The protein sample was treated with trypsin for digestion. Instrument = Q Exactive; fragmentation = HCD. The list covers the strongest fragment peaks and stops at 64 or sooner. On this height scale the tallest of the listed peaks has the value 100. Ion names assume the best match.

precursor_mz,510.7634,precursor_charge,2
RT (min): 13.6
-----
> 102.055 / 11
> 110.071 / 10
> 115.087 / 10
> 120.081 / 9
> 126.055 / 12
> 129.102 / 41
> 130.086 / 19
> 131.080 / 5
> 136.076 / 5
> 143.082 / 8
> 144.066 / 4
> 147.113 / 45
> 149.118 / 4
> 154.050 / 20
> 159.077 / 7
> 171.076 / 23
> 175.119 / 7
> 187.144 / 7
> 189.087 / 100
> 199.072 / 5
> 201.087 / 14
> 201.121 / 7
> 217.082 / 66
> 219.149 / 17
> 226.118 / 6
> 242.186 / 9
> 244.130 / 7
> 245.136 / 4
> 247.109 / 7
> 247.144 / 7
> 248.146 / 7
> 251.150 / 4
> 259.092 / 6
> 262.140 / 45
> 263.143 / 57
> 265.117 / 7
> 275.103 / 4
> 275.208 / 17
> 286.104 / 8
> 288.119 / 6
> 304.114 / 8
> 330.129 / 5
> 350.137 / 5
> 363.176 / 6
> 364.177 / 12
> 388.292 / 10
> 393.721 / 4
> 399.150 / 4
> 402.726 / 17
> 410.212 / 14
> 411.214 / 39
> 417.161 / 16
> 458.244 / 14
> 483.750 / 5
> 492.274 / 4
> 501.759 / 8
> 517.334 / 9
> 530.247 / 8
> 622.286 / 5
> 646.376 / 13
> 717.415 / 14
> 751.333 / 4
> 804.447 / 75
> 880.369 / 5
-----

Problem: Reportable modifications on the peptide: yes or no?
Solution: The answer is no.

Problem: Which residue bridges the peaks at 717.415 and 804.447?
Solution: The residue matching the gap of 87.032 is serine (S), residue mass 87.032.

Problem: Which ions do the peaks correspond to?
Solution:
- 147.113: y1 +K
- 275.208: y2 +K
- 388.292: y3 +L
- 517.334: y4 +E
- 646.376: y5 +E
- 717.415: y6 +A
- 804.447: y7 +S
- 402.726: y7^2
- 217.082: b2 +SE
- 304.114: b3 +S
- 129.102: y1-18
- 130.086: y1-17
- 393.721: y7-18^2
- 458.244: y8-18^2
- 199.072: b2-18
- 286.104: b3-18
- 189.087: a2
- 501.759: precursor-18^2
- 131.080: internal SA-28
- 159.077: internal SA
- 201.087: internal AE
- 242.186: internal LK
- 259.092: internal EE
- 288.119: internal ESA
- 330.129: internal AEE
- 417.161: internal ESAE
- 102.055: imm. E

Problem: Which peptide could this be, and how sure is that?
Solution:
  SESAEELKK (99%)